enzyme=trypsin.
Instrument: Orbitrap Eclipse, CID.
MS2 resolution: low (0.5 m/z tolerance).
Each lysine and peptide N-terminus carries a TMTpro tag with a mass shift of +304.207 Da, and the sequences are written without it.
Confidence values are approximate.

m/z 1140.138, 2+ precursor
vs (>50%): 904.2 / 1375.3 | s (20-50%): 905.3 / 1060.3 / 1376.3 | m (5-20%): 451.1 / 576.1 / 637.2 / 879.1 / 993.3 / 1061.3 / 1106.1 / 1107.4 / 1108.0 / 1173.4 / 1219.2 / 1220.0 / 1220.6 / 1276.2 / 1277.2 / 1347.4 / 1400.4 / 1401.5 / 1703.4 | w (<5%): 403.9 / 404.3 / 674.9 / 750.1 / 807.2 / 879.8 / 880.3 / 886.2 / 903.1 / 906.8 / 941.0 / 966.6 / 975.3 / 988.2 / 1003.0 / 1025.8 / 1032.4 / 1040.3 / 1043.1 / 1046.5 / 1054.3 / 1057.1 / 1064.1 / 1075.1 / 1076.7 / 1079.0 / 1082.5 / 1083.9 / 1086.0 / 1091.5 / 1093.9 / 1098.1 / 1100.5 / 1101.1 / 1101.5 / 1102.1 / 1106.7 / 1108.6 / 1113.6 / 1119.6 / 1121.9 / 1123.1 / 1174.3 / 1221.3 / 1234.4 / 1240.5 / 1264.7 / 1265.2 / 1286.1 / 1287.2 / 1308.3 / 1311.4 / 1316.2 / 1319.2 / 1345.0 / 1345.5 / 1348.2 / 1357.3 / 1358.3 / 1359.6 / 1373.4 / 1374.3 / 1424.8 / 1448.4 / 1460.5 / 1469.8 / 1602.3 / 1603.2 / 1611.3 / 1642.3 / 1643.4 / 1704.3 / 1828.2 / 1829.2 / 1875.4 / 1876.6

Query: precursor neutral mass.
Neutral mass: 2278.261 Da; formula: (m/z − 1.00728) × 2.

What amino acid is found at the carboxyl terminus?
K, that is, lysine.

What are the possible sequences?
VGDTSDNIIGVPGIGEK
Probability correct: 99%

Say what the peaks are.
451.1 -> y1, 576.1 -> b3, 637.2 -> y3, 750.1 -> y4, 807.2 -> y5, 879.1 -> b6, 886.2 -> y6-H2O, 904.2 -> y6, 905.3 -> y6+i, 993.3 -> b7, 1060.3 -> y8, 1061.3 -> y8+i, 1106.1 -> b8, 1173.4 -> y9, 1174.3 -> y9+i, 1219.2 -> b9, 1220.0 -> b9+i, 1276.2 -> b10, 1277.2 -> b10+i, 1347.4 -> a11, 1357.3 -> b11-H2O, 1358.3 -> b11-NH3, 1375.3 -> b11, 1376.3 -> b11+i, 1400.4 -> y11, 1401.5 -> y11+i